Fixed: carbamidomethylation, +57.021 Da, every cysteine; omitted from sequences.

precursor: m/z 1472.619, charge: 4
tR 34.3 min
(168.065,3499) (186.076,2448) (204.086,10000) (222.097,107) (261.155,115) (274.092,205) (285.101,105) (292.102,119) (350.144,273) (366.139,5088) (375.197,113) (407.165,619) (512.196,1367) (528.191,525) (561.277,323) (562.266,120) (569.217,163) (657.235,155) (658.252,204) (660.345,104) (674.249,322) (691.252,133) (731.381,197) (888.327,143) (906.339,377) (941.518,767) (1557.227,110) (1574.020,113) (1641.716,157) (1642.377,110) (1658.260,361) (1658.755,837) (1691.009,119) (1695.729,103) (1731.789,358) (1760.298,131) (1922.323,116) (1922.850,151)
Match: unknown
Measured neutral mass: 5886.447 Da

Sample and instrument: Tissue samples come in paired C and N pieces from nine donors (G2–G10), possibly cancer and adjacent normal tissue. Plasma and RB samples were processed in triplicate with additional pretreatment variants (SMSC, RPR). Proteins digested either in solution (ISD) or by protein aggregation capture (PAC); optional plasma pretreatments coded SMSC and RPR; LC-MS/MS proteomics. enzyme=trypsin. Dissociation method: HCD.